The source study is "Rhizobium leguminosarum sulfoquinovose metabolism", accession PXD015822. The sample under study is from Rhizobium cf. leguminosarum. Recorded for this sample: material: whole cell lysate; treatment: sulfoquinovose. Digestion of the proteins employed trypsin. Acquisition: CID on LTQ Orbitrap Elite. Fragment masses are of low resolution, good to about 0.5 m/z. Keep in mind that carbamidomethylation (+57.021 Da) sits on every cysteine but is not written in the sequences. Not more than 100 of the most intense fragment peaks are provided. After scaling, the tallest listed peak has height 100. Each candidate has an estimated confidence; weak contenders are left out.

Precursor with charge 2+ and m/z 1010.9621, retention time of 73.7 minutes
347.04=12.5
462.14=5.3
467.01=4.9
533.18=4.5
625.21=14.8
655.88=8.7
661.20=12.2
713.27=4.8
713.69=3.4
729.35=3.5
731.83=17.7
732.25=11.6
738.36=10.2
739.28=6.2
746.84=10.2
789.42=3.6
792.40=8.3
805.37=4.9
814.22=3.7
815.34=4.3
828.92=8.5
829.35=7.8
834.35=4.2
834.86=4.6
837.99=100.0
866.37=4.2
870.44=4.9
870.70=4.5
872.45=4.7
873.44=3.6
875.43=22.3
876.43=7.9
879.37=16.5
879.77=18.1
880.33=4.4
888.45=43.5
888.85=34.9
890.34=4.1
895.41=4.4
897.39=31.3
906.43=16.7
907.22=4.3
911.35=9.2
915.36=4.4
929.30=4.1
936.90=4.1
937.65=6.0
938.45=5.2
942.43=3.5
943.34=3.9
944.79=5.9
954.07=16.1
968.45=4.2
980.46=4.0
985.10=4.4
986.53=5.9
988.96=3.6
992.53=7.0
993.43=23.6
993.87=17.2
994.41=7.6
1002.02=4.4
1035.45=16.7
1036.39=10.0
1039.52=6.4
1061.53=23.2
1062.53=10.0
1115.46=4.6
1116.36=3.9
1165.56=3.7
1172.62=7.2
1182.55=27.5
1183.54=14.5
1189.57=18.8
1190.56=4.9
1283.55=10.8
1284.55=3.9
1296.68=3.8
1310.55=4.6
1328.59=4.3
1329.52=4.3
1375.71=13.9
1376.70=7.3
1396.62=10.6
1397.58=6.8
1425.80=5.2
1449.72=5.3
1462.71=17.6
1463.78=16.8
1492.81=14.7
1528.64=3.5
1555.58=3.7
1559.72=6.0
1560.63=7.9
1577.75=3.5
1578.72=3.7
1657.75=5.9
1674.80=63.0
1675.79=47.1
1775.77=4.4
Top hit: NMTPDSWQWHLYDTVK 0.99
Calculated mass: 2019.9149 Da; Intensity explained: 54%; Cleavages seen: 11 of 15; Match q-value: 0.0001; Observed mass: 2019.910 Da
Ion assignments: y4 462.14, y5 625.21, y6 738.36, y7 875.43, y8 1061.53, y9 1189.57, y10 1375.71, y11 1462.71, y11²⁺ 731.83, y12 1577.75, y12²⁺ 789.42, y13 1674.80, y15²⁺ 954.07, b3 347.04, b10 1283.55, b11 1396.62, y9-NH3 1172.62, y12-NH3 1560.63, b7-H2O 814.22, b7-NH3 815.34, b8-H2O 942.43, b8-NH3 943.34, y13-H2O²⁺ or b13-H2O²⁺ 828.92, y13²⁺ or b13²⁺ 837.99, y14-H2O²⁺ or b14-H2O²⁺ 879.37, y14²⁺ or b14²⁺ 888.45, precursor-H2O²⁺ 1002.02, y6 13C 739.28, y7 13C 876.43, y8 13C 1062.53, y9 13C 1190.56, b10 13C 1284.55, y10 13C 1376.70, b11 13C 1397.58, y11 13C 1463.78, y12 13C 1578.72, y13 13C 1675.79